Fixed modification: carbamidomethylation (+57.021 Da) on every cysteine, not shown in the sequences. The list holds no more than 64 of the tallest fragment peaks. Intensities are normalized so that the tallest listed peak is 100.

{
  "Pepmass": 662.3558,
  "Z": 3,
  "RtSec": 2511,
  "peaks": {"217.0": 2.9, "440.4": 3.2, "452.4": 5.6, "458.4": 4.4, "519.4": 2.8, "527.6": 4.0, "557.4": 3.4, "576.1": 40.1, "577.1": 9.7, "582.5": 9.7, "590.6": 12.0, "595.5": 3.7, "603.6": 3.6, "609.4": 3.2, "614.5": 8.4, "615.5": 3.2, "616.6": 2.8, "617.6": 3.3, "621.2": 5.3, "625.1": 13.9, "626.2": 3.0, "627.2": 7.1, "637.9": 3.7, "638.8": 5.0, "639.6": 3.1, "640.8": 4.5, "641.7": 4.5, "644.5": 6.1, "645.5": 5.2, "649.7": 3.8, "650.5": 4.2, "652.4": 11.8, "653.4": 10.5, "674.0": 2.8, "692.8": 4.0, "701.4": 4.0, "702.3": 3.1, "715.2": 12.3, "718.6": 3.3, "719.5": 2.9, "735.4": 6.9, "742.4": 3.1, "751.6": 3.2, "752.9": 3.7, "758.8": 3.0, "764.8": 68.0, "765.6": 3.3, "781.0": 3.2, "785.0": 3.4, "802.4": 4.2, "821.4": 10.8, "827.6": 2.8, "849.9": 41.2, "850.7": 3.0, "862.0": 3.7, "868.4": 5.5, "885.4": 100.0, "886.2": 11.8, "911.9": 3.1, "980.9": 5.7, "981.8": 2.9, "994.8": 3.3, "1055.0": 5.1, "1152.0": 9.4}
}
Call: SEAGIVNSVVFMVPTIHGK
How sure: 0.90
Intensity explained: 50%
Bonds covered: 8 of 18
Stretches of unproven order: S1-E2, N7-S8, V9-M12, P14-K19
What each peak is: b2 (217.0), b5 (458.4), b6 (557.4), y17+++ (590.6), y11++ (614.5), y6 (652.4), y13++ (715.2), y7 (751.6), y14++ (764.8), y15++ (821.4), y16++ (849.9), y17++ (885.4)

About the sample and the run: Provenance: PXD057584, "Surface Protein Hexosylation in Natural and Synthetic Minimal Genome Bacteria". The study covers Mycoplasmoides genitalium G37 and Mycoplasma mycoides subsp. capri str. GM12. Stationary-phase cells grown in SP4 with maltose, PBS-washed, osmotically lysed, membranes pelleted at 36,000 x g; Rapigest, reduction/alkylation, trypsin/Lys-C digest, C18 cleanup; nanoLC C18 on Orbitrap Velos Pro, top-18 CID DDA. enzyme=trypsin. Spectrometer: LTQ Orbitrap Velos Pro. Fragments were measured at unit resolution, so match them within 0.5 m/z.